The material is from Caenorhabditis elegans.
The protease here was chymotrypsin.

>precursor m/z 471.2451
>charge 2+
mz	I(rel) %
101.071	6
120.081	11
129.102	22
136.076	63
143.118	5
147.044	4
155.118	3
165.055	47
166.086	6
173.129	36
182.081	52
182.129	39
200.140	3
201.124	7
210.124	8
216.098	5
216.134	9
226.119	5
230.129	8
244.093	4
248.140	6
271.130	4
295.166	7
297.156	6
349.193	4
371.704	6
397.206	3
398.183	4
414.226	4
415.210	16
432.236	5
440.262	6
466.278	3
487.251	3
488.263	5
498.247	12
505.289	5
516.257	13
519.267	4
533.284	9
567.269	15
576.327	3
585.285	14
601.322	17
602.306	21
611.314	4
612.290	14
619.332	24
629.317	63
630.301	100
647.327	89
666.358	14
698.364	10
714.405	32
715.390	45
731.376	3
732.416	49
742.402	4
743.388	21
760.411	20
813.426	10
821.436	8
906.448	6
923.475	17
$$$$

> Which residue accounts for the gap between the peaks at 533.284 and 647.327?
The separation is 114.043, consistent with asparagine (N) at residue mass 114.043.

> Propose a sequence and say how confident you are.
QFRTNLY, 0.99

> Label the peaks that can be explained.
ion	m/z
b5-NH3	630.301
b5	647.327
immonium Y	136.076
b5-H2O	629.317
y1	182.081
a6	732.416
a5	619.332
b6-NH3	743.388
b6	760.411
b3-NH3	415.210
y5	666.358
b4-NH3	516.257
immonium F	120.081
y6	813.426
b4	533.284
y2	295.166
a2	248.140
a1	101.071
b6-H2O 2+	371.704
b3	432.236
int TN	216.098
a4	505.289
b3-H2O	414.226
int FRTN	519.267
b6-H2O	742.402